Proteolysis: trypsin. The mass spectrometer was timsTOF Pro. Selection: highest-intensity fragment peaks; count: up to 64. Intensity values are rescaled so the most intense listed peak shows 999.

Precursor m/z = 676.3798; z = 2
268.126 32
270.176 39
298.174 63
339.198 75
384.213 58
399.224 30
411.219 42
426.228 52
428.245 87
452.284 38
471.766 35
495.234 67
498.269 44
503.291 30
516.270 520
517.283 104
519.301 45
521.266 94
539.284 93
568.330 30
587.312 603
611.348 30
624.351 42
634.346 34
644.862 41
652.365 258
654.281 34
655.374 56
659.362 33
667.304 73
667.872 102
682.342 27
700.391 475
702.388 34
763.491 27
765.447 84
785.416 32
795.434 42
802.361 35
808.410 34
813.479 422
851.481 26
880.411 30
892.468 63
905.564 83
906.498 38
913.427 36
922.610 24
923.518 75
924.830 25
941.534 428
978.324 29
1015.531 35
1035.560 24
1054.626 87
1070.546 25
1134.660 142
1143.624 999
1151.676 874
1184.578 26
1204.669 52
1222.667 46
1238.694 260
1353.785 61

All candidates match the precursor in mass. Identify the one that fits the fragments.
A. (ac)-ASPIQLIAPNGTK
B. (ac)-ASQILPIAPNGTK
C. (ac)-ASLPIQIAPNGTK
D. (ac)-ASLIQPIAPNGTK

A

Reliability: 99%
Peak labels:
| m/z | ion |
|---|---|
| 1151.676 | y11+ |
| 587.312 | y6+ |
| 516.270 | y5+ |
| 700.391 | y7+ |
| 941.534 | y9+ |
| 813.479 | y8+ |
| 1238.694 | y12+ |
| 652.365 | b6+ |
| 1134.660 | y11-NH3+ |
| 667.872 | precursor-NH3++ |
| 521.266 | b5-H2O+ |
| 539.284 | b5+ |
| 1054.626 | y10+ |
| 765.447 | b7+ |
| 923.518 | y9-H2O+ |
| 298.174 | internal SPI |
| 519.301 | y10-NH3++ |
| 498.269 | y5-H2O+ |
| 411.219 | b4+ |
| 452.284 | internal PIQL |
| 634.346 | b6-H2O+ |
| 611.348 | y12-NH3++ |